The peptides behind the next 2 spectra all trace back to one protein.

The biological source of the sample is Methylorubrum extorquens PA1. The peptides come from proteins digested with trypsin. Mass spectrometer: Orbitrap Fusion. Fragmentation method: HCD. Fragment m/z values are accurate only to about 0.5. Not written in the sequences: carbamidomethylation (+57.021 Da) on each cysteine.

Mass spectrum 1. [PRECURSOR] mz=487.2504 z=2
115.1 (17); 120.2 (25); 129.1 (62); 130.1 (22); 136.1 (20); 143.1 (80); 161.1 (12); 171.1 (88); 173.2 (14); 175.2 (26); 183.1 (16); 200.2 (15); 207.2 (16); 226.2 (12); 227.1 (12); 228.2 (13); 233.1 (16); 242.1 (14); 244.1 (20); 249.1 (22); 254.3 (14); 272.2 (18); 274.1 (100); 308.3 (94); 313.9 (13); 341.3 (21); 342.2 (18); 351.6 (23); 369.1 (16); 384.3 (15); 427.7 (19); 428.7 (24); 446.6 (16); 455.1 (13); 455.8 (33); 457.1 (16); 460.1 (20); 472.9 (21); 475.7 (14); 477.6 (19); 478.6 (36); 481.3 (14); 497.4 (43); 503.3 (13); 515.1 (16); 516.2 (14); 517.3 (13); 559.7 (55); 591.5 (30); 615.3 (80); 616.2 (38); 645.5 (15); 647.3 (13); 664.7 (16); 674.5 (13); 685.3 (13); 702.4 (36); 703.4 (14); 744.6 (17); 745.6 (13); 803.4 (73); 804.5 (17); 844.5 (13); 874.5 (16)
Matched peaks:
y1 +R	175.2
y2 +V	274.1
y5 +PED	615.3
y5^2	308.3
y6 +S	702.4
y7 +T	803.4
y8 +A	874.5
b2 +VA	171.1
b3 +T	272.2
y6-NH3	685.3
b3-H2O	254.3
b4-H2O	341.3
a2	143.1
a3	244.1
p-H2O^2	478.6
y5 13C	616.2
y6 13C	703.4
y7 13C	804.5
Match: VATSPEDVR 99%

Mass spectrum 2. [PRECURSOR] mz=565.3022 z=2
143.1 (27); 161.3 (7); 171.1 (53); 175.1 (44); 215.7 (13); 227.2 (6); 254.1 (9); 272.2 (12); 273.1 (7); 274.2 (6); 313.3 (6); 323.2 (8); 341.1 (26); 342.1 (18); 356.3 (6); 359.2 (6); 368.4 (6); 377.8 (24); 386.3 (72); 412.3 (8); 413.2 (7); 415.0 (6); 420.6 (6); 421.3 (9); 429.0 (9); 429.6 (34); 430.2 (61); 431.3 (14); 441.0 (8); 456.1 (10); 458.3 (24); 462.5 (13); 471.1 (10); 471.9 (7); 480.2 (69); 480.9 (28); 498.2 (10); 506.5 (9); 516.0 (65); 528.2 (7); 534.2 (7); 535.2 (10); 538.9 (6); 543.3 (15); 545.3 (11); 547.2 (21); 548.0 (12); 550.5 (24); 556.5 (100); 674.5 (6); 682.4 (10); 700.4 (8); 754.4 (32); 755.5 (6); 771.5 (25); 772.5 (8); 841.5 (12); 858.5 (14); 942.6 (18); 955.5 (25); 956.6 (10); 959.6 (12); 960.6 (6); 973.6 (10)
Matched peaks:
y1 +R	175.1
y3 +VR	430.2
y4 +D	545.3
y6 +PE	771.5
y6^2	386.3
y7 +S	858.5
y7^2	429.6
y8 +T	959.6
y8^2	480.2
y9^2 +A	516.0
b2 +VA	171.1
b3 +T	272.2
b4 +S	359.2
b7 +PED	700.4
b9 +VR	955.5
y2-H2O	313.3
y3-H2O	412.3
y4-NH3	528.2
y6-NH3	754.4
b3-H2O	254.1
b4-H2O	341.1
b7-H2O	682.4
a2	143.1
p-H2O^2	556.5
y3 13C	431.3
y6-NH3 13C	755.5
y6 13C	772.5
b9 13C	956.6
y8 13C	960.6
Match: VATSPEDVRR 99%

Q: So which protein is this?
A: Uncharacterized protein (KEC54_21510, A0AAX3WC83).

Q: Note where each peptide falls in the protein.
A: VATSPEDVR (131-139), VATSPEDVRR (131-140).

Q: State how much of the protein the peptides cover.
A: 10 of its 207 residues (5%).